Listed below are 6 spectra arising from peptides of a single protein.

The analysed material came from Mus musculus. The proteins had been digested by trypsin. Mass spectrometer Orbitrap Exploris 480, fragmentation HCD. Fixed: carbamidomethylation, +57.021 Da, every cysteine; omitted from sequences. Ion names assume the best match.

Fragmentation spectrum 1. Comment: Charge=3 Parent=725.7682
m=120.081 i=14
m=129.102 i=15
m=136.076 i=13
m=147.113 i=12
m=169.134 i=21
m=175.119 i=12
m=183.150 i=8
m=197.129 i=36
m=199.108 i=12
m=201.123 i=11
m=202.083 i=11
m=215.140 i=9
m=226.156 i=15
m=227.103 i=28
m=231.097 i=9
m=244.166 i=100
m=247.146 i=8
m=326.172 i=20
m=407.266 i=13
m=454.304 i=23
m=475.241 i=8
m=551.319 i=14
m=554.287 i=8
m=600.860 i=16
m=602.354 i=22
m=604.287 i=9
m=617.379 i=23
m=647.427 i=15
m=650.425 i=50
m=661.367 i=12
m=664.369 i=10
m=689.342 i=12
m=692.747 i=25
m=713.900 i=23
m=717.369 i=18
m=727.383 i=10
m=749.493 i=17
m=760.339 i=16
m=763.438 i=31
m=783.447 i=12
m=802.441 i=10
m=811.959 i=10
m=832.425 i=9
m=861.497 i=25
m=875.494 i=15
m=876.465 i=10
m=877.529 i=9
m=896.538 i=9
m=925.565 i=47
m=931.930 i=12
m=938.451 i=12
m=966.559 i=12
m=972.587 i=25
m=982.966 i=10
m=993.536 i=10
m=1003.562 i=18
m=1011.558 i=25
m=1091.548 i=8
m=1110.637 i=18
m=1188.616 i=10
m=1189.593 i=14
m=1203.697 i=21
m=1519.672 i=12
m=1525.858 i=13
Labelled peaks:
  147.113 y1
  244.166 y2
  454.304 y4
  650.425 y6
  749.493 y7
  1203.697 y11
  602.354 y11(2+)
  925.565 y17(2+)
  617.379 y17(3+)
  692.747 y19(3+)
  197.129 b2
  326.172 b3
  972.587 b9
  664.369 b12(2+)
  713.900 b13(2+)
  1525.858 b14
  763.438 b14(2+)
  811.959 b15(2+)
  861.497 b16(2+)
  966.559 b18(2+)
  129.102 y1-H2O
  226.156 y2-H2O
  169.134 a2
  199.108 int PE-CO
  227.103 int PE
  407.266 int PVPI
  554.287 int PEEVV
  647.427 int PPKKPV
Sequence: VPEPPKKPVPEEVVPVPIPK (confidence 0.99)

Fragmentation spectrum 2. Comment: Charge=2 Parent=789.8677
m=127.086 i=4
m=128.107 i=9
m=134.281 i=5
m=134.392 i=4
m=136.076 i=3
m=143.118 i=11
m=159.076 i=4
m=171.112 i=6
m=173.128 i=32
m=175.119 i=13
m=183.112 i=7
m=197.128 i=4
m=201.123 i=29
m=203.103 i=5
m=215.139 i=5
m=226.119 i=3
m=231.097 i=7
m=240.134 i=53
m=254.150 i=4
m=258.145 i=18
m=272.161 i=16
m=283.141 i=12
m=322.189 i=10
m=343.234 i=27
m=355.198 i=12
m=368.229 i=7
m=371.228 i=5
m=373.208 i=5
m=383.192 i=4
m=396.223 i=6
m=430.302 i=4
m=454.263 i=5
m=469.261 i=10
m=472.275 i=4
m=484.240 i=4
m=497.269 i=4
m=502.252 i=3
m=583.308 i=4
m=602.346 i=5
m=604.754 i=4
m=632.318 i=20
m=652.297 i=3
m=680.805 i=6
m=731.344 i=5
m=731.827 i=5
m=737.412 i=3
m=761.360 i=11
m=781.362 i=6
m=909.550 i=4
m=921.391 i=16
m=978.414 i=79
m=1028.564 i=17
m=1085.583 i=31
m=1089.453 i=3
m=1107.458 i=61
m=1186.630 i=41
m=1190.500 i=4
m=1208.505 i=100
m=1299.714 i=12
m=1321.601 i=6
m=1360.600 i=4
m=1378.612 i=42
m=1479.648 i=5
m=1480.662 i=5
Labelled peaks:
  175.119 y1
  322.189 y2
  469.261 y3
  632.318 y4
  761.360 y5
  921.391 y6
  978.414 y7
  1107.458 y8
  1208.505 y9
  604.754 y9(2+)
  1321.601 y10
  1378.612 y11
  1479.648 y12
  201.123 b2
  258.145 b3
  371.228 b4
  472.275 b5
  1089.453 y8-H2O
  1190.500 y9-H2O
  652.297 y10-H2O(2+)
  1360.600 y11-H2O
  680.805 y11-H2O(2+)
  731.827 y12-NH3(2+)
  183.112 b2-H2O
  240.134 b3-H2O
  454.263 b5-H2O
  583.308 b6-H2O
  173.128 a2
  343.234 a4
  781.362 precursor-NH3(2+)
  143.118 int GL-CO
  159.076 int TG
  171.112 int GL
  197.128 int LT-H2O
  203.103 int TE-CO
  215.139 int LT
  231.097 int TE
  254.150 int TGL-H2O
  272.161 int TGL
  373.208 int TGLT
  136.076 Imm-Y
  1480.662 y12 isotope
Sequence: VTGLTEGCEYFFR (confidence 0.99)

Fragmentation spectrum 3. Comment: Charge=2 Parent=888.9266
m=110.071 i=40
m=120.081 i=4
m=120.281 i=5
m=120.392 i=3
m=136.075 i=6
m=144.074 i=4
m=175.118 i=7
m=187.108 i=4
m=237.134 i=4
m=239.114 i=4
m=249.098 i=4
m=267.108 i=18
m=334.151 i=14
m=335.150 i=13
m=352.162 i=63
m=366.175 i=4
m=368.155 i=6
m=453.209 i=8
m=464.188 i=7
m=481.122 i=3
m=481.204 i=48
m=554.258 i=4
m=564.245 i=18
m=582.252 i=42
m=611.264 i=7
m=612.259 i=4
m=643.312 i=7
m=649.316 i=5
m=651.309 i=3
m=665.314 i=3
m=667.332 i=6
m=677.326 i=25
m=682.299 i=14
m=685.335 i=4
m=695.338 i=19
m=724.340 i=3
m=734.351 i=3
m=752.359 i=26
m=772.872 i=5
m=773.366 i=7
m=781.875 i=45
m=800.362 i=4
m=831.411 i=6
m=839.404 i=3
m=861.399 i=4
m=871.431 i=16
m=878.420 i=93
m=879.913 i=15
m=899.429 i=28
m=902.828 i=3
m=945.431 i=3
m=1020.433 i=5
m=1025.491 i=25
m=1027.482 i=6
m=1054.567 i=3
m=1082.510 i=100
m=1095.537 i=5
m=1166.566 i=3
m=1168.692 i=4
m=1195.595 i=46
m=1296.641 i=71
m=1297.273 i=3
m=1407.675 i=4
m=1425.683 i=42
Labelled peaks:
  175.118 y1
  335.150 y2
  464.188 y3
  611.264 y4
  682.299 y5
  878.420 y7
  1025.491 y8
  1082.510 y9
  1195.595 y10
  1296.641 y11
  1425.683 y12
  781.875 y13(2+)
  831.411 y14(2+)
  352.162 b3
  481.204 b4
  582.252 b5
  695.338 b6
  752.359 b7
  899.429 b8
  861.399 y7-NH3
  1407.675 y12-H2O
  772.872 y13-H2O(2+)
  773.366 y13-NH3(2+)
  334.151 b3-H2O
  564.245 b5-H2O
  677.326 b6-H2O
  734.351 b7-H2O
  187.108 a2
  453.209 a4
  554.258 a5
  871.431 a8
  879.913 precursor-H2O(2+)
  237.134 int VH
  239.114 int HE-CO
  249.098 int HE-H2O
  267.108 int HE
  366.175 int VHE
  368.155 int HET
  110.071 Imm-H
  120.081 Imm-F
Sequence: DVHETLGFPVAFECR (confidence 0.99)

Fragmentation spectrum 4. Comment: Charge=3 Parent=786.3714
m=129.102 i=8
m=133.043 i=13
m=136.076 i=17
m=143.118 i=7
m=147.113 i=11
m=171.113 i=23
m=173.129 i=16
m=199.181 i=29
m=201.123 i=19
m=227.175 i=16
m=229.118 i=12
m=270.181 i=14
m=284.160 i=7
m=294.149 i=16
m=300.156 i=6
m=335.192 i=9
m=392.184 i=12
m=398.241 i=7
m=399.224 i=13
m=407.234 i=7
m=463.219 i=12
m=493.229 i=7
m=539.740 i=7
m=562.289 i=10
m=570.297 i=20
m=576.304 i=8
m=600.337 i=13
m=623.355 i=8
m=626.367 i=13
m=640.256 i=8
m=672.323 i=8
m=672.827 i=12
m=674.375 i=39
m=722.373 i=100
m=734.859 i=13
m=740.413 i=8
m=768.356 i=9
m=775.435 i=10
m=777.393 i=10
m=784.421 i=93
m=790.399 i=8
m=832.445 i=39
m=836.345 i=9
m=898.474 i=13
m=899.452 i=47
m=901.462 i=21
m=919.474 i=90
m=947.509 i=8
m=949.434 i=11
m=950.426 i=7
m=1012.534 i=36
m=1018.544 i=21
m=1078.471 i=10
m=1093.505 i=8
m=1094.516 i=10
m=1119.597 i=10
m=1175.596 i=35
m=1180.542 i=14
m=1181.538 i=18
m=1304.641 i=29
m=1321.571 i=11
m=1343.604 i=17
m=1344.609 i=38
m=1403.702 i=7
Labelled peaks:
  147.113 y1
  335.192 y3
  674.375 y6
  832.445 y8
  919.474 y9
  1018.544 y10
  1119.597 y11
  201.123 b2
  836.345 b8
  949.434 b9
  1078.471 b10
  129.102 y1-H2O
  901.462 y9-H2O
  284.160 b3-H2O
  173.129 a2
  133.043 Imm-C(cam)
Sequence: VTTGDTCTLECTVSGTPELSTK (confidence 0.99)

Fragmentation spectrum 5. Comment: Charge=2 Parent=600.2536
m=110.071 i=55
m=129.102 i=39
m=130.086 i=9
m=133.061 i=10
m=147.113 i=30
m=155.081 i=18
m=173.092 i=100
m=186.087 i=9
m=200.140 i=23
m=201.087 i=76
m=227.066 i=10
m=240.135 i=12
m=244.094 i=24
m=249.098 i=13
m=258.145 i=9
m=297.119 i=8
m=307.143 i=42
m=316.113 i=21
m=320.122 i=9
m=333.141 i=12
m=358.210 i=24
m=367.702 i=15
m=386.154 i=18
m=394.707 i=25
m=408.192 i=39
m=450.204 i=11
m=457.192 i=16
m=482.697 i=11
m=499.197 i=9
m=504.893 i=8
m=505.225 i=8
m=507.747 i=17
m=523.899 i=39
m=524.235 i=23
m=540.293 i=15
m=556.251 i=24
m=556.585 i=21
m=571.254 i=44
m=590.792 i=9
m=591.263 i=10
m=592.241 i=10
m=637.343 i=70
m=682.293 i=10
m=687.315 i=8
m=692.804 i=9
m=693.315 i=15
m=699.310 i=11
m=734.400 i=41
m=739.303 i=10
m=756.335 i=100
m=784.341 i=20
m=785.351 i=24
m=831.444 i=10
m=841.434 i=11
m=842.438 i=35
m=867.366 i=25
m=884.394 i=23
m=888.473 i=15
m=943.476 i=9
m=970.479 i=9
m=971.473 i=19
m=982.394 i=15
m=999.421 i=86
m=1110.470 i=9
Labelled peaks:
  147.113 y1
  307.143 y2
  408.192 y3
  571.254 y4
  699.310 y5
  756.335 y6
  884.394 y7
  999.421 y8
  201.087 b2
  316.113 b3
  129.102 y1-H2O
  130.086 y1-NH3
  682.293 y5-NH3
  739.303 y6-NH3
  867.366 y7-NH3
  982.394 y8-NH3
  173.092 a2
  186.087 int QG
  244.094 int DQ
Sequence: AEDQGQYTCK (confidence 0.99)

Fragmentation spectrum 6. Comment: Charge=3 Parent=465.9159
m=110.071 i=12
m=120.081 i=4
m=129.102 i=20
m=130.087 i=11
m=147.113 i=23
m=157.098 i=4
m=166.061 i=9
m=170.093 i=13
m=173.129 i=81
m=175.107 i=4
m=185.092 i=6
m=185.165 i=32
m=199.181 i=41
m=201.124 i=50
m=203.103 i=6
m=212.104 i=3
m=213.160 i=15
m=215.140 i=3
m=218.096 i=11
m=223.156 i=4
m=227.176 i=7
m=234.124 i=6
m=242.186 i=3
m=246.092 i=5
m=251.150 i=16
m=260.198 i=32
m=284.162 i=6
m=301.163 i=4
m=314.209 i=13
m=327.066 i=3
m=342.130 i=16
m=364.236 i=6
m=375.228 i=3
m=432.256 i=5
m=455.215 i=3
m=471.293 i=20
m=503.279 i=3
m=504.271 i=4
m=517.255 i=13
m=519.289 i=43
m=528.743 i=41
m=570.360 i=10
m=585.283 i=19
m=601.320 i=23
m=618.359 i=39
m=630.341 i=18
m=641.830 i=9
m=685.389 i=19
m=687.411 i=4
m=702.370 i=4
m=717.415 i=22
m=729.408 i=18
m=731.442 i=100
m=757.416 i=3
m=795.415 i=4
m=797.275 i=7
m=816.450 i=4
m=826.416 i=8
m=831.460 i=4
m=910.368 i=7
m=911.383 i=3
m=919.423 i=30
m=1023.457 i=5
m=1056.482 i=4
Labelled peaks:
  147.113 y1
  260.198 y2
  375.228 y3
  504.271 y4
  601.320 y5
  301.163 y5(2+)
  702.370 y6
  919.423 y8
  1056.482 y9
  528.743 y9(2+)
  585.283 y10(2+)
  641.830 y11(2+)
  227.176 b2
  795.415 b7
  129.102 y1-H2O
  130.087 y1-NH3
  242.186 y2-H2O
  199.181 a2
  342.130 int PED
  364.236 int IIH
  455.215 int PEDI
  110.071 Imm-H
Sequence: LIIHGCTPEDIK (confidence 0.99)

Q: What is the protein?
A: Titin (Ttn, A2ASS6).